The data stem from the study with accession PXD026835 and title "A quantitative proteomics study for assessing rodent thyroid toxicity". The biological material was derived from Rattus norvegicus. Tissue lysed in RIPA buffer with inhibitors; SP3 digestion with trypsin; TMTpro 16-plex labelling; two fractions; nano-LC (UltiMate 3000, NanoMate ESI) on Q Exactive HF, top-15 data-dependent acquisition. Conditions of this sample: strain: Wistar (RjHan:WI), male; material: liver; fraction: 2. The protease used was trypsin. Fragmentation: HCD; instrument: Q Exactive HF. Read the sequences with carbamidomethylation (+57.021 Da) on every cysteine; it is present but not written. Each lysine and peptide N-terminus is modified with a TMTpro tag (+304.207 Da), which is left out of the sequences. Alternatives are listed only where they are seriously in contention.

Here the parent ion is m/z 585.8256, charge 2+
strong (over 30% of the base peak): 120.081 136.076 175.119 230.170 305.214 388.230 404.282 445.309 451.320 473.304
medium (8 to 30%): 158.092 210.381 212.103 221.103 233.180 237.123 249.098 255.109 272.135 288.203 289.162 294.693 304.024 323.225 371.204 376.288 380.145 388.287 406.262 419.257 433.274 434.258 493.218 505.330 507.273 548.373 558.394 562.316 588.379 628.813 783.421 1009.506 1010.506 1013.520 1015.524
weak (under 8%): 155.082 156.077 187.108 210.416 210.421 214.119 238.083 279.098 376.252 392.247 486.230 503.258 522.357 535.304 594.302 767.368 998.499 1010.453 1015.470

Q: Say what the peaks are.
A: 136.08 (Y immonium), 158.09 (y1-NH3), 175.12 (y1), 272.14 (y2-NH3), 289.16 (y2), 305.21 (cleaved tag), 371.20 (y3-NH3), 376.29 (a1), 380.15 (int(TYD)), 388.23 (y3), 404.28 (b1), 486.23 (y4-NH3), 503.26 (y4), 505.33 (b2), 767.37 (y6), 783.42 (b4)

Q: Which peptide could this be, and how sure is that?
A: VTYDVNR
Conf.: 99%
Other possibilities: none close

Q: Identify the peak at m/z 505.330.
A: Assignment for m/z 505.330: b2, i.e. the first 2 residues (VT), charge 1+.

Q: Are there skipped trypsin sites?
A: There are none.

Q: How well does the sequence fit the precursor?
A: The m/z should be 585.8255 in theory, so the error is +0.1 ppm.

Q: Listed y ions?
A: y1, y2, y3, y4 and y6.